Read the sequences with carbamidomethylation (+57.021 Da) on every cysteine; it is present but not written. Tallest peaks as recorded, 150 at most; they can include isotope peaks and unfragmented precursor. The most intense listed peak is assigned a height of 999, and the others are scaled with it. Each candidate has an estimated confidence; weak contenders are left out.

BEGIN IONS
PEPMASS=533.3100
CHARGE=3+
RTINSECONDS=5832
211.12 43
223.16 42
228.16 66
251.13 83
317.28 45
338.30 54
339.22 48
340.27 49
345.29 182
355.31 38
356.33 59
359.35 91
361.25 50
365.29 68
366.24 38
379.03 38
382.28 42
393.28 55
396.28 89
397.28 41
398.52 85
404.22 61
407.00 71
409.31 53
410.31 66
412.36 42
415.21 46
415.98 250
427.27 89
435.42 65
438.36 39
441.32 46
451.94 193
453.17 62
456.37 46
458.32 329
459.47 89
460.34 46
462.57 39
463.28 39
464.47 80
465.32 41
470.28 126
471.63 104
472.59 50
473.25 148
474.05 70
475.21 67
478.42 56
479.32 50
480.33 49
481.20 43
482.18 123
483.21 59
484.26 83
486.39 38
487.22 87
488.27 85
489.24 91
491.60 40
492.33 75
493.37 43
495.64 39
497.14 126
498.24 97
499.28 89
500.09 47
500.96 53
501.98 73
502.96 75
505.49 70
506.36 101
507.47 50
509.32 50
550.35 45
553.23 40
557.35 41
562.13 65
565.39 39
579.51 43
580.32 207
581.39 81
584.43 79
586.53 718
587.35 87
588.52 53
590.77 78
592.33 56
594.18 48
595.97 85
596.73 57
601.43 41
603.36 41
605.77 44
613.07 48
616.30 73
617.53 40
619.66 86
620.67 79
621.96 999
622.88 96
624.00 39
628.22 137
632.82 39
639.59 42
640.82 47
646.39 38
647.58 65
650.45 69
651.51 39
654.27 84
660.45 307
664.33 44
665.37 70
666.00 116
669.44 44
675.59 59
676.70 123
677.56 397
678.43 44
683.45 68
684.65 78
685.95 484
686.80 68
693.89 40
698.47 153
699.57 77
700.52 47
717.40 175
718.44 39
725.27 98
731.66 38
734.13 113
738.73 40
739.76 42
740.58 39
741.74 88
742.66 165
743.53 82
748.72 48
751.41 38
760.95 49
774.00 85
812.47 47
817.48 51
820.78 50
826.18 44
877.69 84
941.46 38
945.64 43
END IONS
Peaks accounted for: b2 (228.16); y7²⁺ (359.35); y4 (396.28); y8²⁺ (415.98); b4 (427.27); y9²⁺ (473.25); y5 (509.32); y6 (580.32); y6 isotope (581.39); y11²⁺ (586.53); y12²⁺ (621.96); y13²⁺ (685.95); y7 (717.40); y7 isotope (718.44)
Rank 1: LNQALLDLHALGSAR(+6.02)
Est. probability: 99%
Alternative assignments: -
Calculated monoisotopic mass: 1596.9043 Da
Source protein: Ferritin light chain (FTL, P02792)
Residues: 107-121
Taxon: Homo sapiens
Residues the ladder does not order: L1-N2, G12-R15

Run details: The sample comes from Homo sapiens. Sample details: strain: RPE-1; material: cell lysate; extract: GFP nanotrap immunoprecipitation; silac channels: GFP (light), GFP-SNX3 (medium), GFP-SNX12 (heavy). Protease used: trypsin. Acquired on LTQ Orbitrap Velos with CID. The fragment scans are low resolution (about ±0.5 m/z).